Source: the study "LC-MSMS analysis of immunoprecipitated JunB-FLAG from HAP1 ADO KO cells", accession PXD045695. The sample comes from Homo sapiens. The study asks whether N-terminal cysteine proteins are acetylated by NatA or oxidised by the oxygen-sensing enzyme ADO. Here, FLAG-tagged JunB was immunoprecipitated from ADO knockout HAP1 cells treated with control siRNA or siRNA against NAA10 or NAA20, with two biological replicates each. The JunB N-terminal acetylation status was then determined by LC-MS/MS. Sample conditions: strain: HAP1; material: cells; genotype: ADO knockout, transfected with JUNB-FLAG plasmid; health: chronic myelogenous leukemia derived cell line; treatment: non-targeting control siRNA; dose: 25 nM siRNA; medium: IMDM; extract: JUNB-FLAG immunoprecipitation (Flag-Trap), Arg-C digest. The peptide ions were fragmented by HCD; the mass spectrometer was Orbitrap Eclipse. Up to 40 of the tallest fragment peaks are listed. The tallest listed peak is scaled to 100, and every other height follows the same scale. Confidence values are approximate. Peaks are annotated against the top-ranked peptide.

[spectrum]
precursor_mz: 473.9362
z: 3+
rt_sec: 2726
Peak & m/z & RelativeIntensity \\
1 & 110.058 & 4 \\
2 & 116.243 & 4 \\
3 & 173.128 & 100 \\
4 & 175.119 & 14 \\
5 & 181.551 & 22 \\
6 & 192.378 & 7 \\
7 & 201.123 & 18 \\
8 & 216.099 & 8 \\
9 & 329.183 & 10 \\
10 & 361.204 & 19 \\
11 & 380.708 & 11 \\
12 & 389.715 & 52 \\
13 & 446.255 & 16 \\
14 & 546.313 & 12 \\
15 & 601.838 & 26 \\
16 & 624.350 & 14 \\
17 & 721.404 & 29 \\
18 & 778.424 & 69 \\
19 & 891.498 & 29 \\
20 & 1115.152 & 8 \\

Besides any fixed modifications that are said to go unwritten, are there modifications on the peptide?
No reportable modification.

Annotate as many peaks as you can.
a(2)+ (173.13); y(1)+ (175.12); b(2)+ (201.12); int. QS (216.10); b(3)+ (329.18); y(6)++ (361.20); y(7)-H2O++ (380.71); y(7)++ (389.72); y(8)++ (446.26); y(10)++ (546.31); y(11)-NH3++ (601.84); y(5)+ (624.35); y(6)+ (721.40); y(7)+ (778.42); y(8)+ (891.50)

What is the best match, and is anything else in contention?
SLQSLLGPSSKFR [firm, 99%]

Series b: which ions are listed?
b2 and b3.

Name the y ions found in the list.
y1, y5, y6, y7, y8 and y10.

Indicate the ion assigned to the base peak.
m/z 173.128 is assigned as a(2)+, that is, the first 2 residues (SL), charge 1+, minus CO.

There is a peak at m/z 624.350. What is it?
m/z 624.350 corresponds to y(5)+, i.e. the last 5 residues (SSKFR), charge 1+.